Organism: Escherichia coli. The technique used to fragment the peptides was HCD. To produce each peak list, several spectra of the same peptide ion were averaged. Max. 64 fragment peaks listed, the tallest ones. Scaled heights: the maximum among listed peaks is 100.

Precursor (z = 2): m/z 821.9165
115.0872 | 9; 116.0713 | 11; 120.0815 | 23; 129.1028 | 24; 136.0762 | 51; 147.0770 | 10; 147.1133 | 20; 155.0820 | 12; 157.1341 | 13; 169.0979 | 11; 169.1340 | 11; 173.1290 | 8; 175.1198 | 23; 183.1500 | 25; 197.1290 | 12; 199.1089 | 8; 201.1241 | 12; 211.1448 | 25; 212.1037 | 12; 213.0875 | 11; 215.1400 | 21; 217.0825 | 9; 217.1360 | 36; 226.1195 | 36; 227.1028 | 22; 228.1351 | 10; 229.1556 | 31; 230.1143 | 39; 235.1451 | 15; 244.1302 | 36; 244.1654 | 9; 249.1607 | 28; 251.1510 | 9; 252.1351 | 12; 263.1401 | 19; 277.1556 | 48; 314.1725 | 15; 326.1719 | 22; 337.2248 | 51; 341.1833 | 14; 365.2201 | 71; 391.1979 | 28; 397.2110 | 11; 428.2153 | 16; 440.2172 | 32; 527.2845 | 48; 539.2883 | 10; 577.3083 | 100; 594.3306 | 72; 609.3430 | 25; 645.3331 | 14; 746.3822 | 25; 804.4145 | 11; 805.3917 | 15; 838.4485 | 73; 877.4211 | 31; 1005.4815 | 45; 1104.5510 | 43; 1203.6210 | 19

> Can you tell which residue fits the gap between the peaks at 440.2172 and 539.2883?
Gap: 99.0711 | Match: valine (V) | Residue mass: 99.0684

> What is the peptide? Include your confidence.
  LYYVVQMTAQAAER, 99%

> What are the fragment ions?
Imm-Y at 136.0762, y1 at 175.1198, a2 at 249.1607, b2 at 277.1556, b3 at 440.2172, b4 at 539.2883, y6 at 645.3331, y7 at 746.3822, y8 at 877.4211, y9 at 1005.4815, y10 at 1104.5510, y11 at 1203.6210